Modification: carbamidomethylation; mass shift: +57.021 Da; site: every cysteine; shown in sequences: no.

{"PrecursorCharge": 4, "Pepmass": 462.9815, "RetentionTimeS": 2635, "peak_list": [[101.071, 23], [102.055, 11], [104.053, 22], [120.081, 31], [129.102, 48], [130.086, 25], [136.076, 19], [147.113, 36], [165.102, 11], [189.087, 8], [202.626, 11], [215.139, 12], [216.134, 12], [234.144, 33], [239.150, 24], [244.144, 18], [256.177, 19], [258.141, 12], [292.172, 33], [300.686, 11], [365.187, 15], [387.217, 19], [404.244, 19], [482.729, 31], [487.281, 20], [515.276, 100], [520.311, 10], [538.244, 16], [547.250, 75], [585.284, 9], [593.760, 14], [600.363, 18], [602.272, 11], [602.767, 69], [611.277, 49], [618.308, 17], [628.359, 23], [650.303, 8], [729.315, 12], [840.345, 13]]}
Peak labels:
147.113  y1
234.144  y2
365.187  y3
482.729  y9^2+
547.250  y10^2+
611.277  y11^2+
256.177  b2
387.217  b3
515.276  b4
258.141  b4^2+
628.359  b5
129.102  y1-H2O
130.086  y1-NH3
216.134  y2-H2O
538.244  y10-H2O^2+
602.272  y11-H2O^2+
602.767  y11-NH3^2+
239.150  b2-NH3
120.081  b2-NH3^2+
487.281  a4
600.363  a5
101.071  immonium Q
102.055  immonium E
104.053  immonium M
Suggested sequence: VRMQLQEARGEGEMSK
Estimated probability: 99%
Could also be: none found
Theoretical neutral mass: 1847.8982 Da
Precursor mass error: -0.7 ppm
Neutral mass: 1847.897 Da
Order not fixed by the main ion series: V1-R2, A8-E13

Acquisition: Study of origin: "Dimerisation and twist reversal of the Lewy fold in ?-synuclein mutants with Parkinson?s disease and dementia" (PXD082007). The sample analysed here came from Homo sapiens. Recorded for this sample: material: brain; extract: sarkosyl-insoluble fraction; method: label-free LC-MS/MS, Q Exactive Plus. Proteolytic enzyme: trypsin. Peptide fragmentation: HCD.